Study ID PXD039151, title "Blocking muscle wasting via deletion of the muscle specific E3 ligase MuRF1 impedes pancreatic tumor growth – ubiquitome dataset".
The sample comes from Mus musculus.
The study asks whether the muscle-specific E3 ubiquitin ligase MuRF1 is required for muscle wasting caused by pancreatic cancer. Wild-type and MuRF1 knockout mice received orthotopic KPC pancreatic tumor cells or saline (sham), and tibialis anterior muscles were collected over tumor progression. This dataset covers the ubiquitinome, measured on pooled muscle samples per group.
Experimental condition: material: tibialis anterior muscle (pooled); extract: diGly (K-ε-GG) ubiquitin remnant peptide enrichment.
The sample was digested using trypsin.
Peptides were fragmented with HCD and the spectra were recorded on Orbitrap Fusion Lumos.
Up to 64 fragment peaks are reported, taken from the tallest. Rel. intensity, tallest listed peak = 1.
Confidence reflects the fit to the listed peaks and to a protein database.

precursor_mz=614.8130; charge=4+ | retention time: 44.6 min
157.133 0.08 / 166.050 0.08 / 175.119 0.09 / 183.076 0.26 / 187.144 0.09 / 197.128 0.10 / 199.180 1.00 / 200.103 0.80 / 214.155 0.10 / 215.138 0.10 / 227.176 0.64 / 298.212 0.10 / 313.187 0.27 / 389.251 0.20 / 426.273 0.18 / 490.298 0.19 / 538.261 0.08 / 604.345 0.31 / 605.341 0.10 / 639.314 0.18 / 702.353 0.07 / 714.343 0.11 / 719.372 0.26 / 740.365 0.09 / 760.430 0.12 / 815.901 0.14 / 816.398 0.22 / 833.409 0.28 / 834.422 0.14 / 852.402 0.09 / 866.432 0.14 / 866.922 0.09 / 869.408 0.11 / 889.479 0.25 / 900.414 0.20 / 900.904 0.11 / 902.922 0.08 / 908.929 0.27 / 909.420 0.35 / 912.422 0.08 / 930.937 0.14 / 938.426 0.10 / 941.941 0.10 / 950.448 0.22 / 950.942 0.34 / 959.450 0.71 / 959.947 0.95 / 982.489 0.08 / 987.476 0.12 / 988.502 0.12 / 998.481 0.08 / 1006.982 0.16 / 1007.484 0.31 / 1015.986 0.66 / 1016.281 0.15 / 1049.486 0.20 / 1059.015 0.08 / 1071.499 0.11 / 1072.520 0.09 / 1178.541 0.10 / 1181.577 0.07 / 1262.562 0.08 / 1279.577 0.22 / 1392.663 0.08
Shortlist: {"ILAQITGTEHLTESENDNTK[GG]K": "fairly high, 90%", "ILAQITGTEHLTESENDNTKK[GG]": "very low, 5%"}
Elemental formula: C102H170N30O40
Calculated monoisotopic mass: 2455.2191 Da
Intensity explained: 70%
Bonds covered: 14 of 20
Source protein: PDZ and LIM domain protein 5 (Pdlim5, Q8CI51)
Residues: 285-305
Observed mass: 2455.223 Da
Residues whose order the peaks leave open: G7-H10, S14-E15, K20-K21
Peak annotations for the leading candidate:
- y2, 389.251
- y3, 490.298
- y4, 604.345
- y5, 719.372
- y6, 833.409
- y8, 1049.486
- y9, 1178.541
- y10, 1279.577
- y11, 1392.663
- y15++, 908.929
- y16++, 959.450
- y17++, 1015.986
- b2, 227.176
- b3, 298.212
- b4, 426.273
- y5-NH3, 702.353
- y6-NH3, 816.398
- y10-NH3, 1262.562
- y15-NH3++, 900.414
- y16-H2O++, 950.448
- y16-NH3++, 950.942
- y17-H2O++, 1006.982
- y17-NH3++, 1007.484
- y18-NH3++, 1071.499
- a2, 199.180
- internal IT-CO, 187.144
- internal IT-H2O, 197.128
- internal AQ, 200.103
- internal IT, 215.138
- internal LAQ, 313.187
- y16++ iso1, 959.947